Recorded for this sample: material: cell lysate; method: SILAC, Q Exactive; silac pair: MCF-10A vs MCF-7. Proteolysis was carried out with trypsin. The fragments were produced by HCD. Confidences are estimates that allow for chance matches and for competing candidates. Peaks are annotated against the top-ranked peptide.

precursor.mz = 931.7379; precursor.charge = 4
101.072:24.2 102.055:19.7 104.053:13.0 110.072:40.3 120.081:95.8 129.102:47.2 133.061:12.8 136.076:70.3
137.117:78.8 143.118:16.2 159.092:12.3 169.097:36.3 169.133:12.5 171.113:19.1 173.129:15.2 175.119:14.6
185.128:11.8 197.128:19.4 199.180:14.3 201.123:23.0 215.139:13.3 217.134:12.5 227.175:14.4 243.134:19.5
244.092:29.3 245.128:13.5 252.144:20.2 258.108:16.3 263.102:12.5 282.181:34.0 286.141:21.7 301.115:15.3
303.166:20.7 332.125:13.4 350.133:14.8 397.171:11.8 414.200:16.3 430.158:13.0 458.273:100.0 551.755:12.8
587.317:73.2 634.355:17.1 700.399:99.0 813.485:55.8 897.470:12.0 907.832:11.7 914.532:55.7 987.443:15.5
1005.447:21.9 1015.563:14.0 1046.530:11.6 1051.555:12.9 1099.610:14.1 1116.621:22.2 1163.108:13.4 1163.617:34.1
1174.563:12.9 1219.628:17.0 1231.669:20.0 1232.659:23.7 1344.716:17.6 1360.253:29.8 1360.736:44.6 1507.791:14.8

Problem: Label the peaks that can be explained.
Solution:
ion	m/z
y1 +R	175.119
y4 +PVS	458.273
y5 +E	587.317
y6 +I	700.399
y7 +L	813.485
y8 +T	914.532
y9 +T	1015.563
y10 +T	1116.621
y11 +D	1231.669
y12 +L	1344.716
y13 +Y	1507.791
y19^2	1163.108
y20^2 +L	1219.628
y23^2 +PAL	1360.253
b2 +IG	171.113
b3 +D	286.141
b4 +Q	414.200
b9	1005.447
b27^3	1046.530
y2-17	245.128
y10-17	1099.610
b4-17	397.171
b9-18	987.443
a2	143.118
internal PA	169.097
internal PV-28	169.133
internal SL-28	173.129
internal AL	185.128
internal PV	197.128
internal LL-28	199.180
internal SL	201.123
internal TL	215.139
internal LL	227.175
internal LE	243.134
internal DQ	244.092
internal QE	258.108
internal FD	263.102
internal LPA	282.181
internal GDQ	301.115
internal FDS-18	332.125
internal FDS	350.133
internal GDQE	430.158
imm(Q)	101.072
imm(E)	102.055
imm(H)	110.072
imm(F)	120.081
imm(Y)	136.076
y19^2 isotope	1163.617

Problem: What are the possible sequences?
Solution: IGDQEFDSLPALLEFYKIHYLDTTTLIEPVSR (99%)